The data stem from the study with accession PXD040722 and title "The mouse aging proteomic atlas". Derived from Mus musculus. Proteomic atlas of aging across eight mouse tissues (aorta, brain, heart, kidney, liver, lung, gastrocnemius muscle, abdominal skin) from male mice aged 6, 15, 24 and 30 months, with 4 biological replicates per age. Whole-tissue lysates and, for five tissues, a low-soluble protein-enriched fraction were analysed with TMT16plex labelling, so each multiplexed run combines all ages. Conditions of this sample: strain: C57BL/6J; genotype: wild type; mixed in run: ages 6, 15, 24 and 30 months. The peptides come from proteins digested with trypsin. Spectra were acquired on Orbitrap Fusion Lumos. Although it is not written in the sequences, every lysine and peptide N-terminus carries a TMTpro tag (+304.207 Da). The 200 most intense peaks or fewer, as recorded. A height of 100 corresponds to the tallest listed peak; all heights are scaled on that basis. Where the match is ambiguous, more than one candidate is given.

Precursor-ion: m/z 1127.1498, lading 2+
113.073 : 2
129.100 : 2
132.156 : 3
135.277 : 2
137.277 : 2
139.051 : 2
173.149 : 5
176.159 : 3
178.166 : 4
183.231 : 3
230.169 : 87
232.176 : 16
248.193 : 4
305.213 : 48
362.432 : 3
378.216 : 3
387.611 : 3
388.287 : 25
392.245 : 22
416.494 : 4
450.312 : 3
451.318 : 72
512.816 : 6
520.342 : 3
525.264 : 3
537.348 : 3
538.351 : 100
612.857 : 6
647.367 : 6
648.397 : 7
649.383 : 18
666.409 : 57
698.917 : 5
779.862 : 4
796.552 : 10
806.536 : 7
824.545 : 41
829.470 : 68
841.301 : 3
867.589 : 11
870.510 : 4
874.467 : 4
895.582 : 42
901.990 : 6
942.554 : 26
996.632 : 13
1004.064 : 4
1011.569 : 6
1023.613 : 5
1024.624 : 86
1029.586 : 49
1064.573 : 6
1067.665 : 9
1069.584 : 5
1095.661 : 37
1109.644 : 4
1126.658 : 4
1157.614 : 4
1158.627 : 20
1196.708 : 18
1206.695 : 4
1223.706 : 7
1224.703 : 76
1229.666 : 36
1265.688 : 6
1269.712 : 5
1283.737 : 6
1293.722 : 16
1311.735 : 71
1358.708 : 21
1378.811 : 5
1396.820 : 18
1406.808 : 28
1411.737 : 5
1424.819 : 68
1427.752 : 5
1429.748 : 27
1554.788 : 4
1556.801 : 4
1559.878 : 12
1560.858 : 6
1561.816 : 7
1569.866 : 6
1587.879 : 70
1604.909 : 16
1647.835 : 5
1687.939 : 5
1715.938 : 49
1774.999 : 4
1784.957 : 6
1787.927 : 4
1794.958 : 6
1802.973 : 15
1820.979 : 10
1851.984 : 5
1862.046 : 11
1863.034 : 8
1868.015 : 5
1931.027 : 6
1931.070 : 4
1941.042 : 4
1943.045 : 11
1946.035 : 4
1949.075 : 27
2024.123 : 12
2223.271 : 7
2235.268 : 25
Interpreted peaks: 451.318 (y1 +K); 538.351 (y2 +S); 666.409 (y3 +Q); 829.470 (y4 +Y); 942.554 (y5 +L); 1029.586 (y6 +S); 1158.627 (y7 +E); 1229.666 (y8 +A); 1358.708 (y9 +E); 1429.748 (y10 +A); 1862.046 (y11 +K); 392.245 (b1 +S); 824.545 (b2 +K); 895.582 (b3 +A); 1024.624 (b4 +E); 1095.661 (b5 +A); 1224.703 (b6 +E); 612.857 (b6^2+); 1311.735 (b7 +S); 1424.819 (b8 +L); 1587.879 (b9 +Y); 1715.938 (b10 +Q); 1802.973 (b11 +S); 901.990 (b11^2+); 520.342 (y2-H2O); 648.397 (y3-H2O); 649.383 (y3-NH3); 1011.569 (y6-H2O); 1411.737 (y10-H2O); 806.536 (b2-H2O); 1206.695 (b6-H2O); 1293.722 (b7-H2O); 647.367 (b7-H2O^2+); 1406.808 (b8-H2O); 1569.866 (b9-H2O); 1784.957 (b11-H2O); 796.552 (a2); 867.589 (a3); 996.632 (a4); 1067.665 (a5); 1196.708 (a6); 1283.737 (a7); 1396.820 (a8); 1559.878 (a9); 1687.939 (a10); 305.213 (tag ion); 1863.034 (y11 isotope)
Proposed peptide: SKAEAESLYQSK
Estimated confidence: 99%
Error: +0.7 ppm; Matched intensity: 75%; Bonds covered: 11 of 11; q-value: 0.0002; Source protein: Keratin, type II cytoskeletal 1 (KRT1, P04264); Position in protein: 365-376